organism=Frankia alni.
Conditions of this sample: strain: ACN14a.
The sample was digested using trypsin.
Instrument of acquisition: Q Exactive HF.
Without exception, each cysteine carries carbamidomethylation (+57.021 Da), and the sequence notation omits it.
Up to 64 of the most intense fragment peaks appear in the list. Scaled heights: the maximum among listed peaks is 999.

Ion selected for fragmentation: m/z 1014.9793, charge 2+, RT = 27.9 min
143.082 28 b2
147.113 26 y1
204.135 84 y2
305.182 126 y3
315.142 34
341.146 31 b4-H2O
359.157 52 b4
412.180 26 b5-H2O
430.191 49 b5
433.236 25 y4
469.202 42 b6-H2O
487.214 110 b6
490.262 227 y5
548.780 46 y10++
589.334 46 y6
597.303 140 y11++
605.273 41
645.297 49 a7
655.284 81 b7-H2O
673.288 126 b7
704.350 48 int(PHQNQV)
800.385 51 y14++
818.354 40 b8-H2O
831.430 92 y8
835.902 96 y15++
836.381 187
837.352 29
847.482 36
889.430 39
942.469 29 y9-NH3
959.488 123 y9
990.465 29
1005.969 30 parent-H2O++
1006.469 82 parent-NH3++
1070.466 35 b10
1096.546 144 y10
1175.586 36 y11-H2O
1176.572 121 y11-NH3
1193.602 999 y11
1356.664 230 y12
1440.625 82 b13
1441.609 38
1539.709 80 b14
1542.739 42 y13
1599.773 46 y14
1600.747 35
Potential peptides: {"AATDAGWYPHQNQVGQTGK": 0.99}
Modified residues: none; Theoretical neutral mass: 2027.9450 Da; Intensity explained: 89%; Bond coverage: 15 of 18; Source protein: Electron transfer flavoprotein alpha-subunit (Alpha-ETF) (Electron transfer flavoprotein large subunit) (ETFLS) (FRAAL5877, Q0RDG7); Protein positions: 234-252; Species: Frankia alni; Measured neutral mass: 2027.944 Da